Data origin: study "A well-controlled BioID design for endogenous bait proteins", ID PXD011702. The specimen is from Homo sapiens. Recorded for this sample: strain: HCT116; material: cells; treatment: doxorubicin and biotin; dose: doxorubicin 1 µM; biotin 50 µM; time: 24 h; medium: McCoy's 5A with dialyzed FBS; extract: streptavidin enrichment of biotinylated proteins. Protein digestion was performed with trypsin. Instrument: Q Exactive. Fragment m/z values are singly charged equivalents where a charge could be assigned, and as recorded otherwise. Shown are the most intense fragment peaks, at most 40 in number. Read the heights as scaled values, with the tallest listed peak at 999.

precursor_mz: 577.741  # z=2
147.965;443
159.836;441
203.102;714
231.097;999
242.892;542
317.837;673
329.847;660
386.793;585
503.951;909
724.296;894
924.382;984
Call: TEAESNSNM[Oxidation]R
Est. probability: 0.60
Measured neutral mass: 1153.467 Da
Identified fragments: {"724.296": "y6", "924.382": "y8", "231.097": "b2", "203.102": "a2"}